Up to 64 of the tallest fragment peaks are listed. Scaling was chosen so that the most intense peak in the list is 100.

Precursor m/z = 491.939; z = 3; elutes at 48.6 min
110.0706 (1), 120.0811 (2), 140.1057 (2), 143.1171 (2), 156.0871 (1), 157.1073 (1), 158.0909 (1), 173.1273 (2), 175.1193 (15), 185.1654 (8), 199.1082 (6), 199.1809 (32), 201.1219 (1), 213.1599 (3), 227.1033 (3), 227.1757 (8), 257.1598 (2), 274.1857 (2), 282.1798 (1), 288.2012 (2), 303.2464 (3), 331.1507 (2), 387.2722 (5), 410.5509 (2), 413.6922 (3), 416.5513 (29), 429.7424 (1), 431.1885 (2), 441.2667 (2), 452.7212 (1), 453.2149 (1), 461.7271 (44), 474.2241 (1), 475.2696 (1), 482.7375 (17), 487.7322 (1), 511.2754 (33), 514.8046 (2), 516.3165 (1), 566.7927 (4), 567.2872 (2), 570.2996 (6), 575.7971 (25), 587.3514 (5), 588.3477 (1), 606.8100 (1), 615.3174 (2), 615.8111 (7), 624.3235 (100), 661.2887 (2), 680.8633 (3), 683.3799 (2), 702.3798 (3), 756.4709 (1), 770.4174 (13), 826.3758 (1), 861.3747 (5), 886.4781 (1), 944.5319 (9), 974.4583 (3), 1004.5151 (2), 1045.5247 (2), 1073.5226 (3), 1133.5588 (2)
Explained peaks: {"y1 +R": 175.12, "y2 +V": 274.19, "y3 +I": 387.27, "y4 +E": 516.32, "y5 +A": 587.35, "y6 +D": 702.38, "y7++ +R": 429.74, "y8++ +Y": 511.28, "y9++ +E": 575.80, "y10++ +P": 624.32, "y10+++": 416.55, "y11++ +L": 680.86, "b2 +LL": 227.18, "y1-H2O": 157.11, "y1-NH3": 158.09, "y2-NH3": 257.16, "y8-NH3": 1004.52, "y9-NH3": 1133.56, "y9-H2O++": 566.79, "y9-NH3++": 567.29, "y10-H2O++": 615.32, "y10-NH3++": 615.81, "a2": 199.18, "internal IV-CO": 185.17, "internal PE-CO": 199.11, "internal IV": 213.16, "internal PE": 227.10}
Interpretation: LLPEYRDAEIVR
Confidence: confident
Runners-up: -
Molecular formula: C66H108N18O20
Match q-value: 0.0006
Protein match: MYG1 exonuclease (MYG1, Q9HB07)
Residues: 67-78
Neutral mass: 1472.795 Da
Order taken from the database: none

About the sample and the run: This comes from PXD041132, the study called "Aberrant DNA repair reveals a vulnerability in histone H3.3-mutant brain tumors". Sample origin: Homo sapiens. The sample: strain: U2OS; material: cells (histone gel bands from total extract). The digesting enzyme was trypsin. Recorded with HCD fragmentation (instrument: Q Exactive HF).